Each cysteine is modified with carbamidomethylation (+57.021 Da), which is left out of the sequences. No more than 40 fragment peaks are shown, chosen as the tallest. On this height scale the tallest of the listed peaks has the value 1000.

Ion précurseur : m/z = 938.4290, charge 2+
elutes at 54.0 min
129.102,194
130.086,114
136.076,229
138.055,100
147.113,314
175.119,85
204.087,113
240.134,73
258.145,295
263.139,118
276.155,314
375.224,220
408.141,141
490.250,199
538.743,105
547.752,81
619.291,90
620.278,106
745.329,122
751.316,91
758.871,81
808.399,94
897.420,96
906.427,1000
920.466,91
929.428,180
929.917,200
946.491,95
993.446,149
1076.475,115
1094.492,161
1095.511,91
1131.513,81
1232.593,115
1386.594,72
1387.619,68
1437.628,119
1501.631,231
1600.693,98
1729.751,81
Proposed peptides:
* RPM[Oxidation]ATGDTFTYEDVEK, 99%
Explained intensity: 81% | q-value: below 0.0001 | Protein's organism: Homo sapiens | Precursor neutral mass: 1874.843 Da
Assignments: 147.113 [y1], 276.155 [y2], 375.224 [y3], 490.250 [y4], 619.291 [y5], 1131.513 [y9], 745.329 [b7], 993.446 [b9], 1094.492 [b10], 547.752 [b10 2+], 1386.594 [b12], 1501.631 [b13], 751.316 [b13 2+], 1600.693 [b14], 1729.751 [b15], 129.102 [y1-H2O], 130.086 [y1-NH3], 258.145 [y2-H2O], 1076.475 [b10-H2O], 538.743 [b10-H2O 2+], 620.278 [b11-H2O 2+], 1437.628 [b13-CH4SO], 906.427 [precursor-CH4SO 2+], 929.428 [precursor-H2O 2+], 929.917 [precursor-NH3 2+], 408.141 [internal-YED], 136.076 [immonium Y]

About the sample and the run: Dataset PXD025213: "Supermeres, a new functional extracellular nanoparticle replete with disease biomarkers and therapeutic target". Derived from Homo sapiens. Protein cleavage by trypsin. Acquisition details: instrument Q Exactive Plus, fragmentation HCD.